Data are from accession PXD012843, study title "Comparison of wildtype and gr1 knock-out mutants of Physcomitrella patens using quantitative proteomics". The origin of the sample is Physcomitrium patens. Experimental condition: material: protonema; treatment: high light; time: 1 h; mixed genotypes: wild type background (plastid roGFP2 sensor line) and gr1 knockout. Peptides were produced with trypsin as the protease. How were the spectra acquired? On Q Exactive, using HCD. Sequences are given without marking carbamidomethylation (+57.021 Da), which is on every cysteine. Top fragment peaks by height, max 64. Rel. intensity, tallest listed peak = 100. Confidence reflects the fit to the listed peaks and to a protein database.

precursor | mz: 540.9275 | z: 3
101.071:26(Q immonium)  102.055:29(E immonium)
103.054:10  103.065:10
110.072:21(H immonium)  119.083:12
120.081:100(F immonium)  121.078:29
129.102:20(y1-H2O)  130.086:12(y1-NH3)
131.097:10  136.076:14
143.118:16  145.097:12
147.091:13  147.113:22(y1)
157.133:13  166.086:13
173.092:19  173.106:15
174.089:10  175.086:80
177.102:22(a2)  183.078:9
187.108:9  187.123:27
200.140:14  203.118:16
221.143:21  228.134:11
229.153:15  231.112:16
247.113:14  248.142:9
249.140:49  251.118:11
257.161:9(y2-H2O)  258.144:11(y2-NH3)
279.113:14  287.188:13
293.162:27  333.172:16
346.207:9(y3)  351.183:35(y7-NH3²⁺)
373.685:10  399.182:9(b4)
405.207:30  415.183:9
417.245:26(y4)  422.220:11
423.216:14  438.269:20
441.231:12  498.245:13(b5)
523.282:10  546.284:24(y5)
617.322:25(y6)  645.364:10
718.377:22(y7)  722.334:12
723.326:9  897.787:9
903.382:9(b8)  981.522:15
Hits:
- GFGHVEFETAEAAQK (confident, 99%)
Mods: none; Elemental formula: C72H105N19O24; Monoisotopic mass: 1619.7580 Da; Error: +1.7 ppm; Explained intensity: 38%; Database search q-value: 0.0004; Taxon: Physcomitrium patens; Measured neutral mass: 1619.761 Da